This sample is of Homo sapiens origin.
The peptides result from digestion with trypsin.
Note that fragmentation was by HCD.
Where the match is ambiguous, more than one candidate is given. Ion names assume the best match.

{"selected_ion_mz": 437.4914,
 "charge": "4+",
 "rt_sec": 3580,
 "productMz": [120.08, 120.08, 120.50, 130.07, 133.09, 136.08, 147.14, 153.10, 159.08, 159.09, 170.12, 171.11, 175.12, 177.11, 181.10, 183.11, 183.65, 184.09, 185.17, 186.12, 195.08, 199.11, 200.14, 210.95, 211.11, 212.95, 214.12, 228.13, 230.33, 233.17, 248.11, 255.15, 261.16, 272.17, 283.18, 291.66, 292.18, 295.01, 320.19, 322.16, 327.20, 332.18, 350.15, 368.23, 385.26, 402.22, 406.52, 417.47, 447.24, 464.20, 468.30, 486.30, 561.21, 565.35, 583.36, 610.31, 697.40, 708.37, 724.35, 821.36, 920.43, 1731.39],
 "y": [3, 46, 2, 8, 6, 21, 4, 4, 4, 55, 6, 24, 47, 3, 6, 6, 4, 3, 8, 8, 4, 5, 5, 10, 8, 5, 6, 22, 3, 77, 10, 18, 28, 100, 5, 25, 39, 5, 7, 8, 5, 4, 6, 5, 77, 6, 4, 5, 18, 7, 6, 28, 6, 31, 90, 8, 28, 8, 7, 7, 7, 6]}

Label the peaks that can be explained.
y1 +R at 175.12; y2 +P at 272.17; y3 +L at 385.26; y4 +T at 486.30; y5 +P at 583.36; y5^2 at 292.18; y6 +N at 697.40; b2 +FI at 261.16; b3 +W at 447.24; b4 +Y at 610.31; b5 +N at 724.35; y2-NH3 at 255.15; y3-NH3 at 368.23; y4-H2O at 468.30; y5-H2O at 565.35; y5-H2O^2 at 283.18; b6-NH3 at 821.36; b7-NH3 at 920.43; a2 at 233.17; int PT-CO at 171.11; int PT-H2O at 181.10; int NV-CO at 186.12; int PT at 199.11; int IN-CO at 200.14; int NV at 214.12; int IN at 228.13; int WY-CO at 322.16; int NVI at 327.20; int WY at 350.15; int WYN at 464.20; imm. F at 120.08; imm. Y at 136.08; imm. W at 159.09

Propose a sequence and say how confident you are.
FIWYNNVINPTLPR - 99%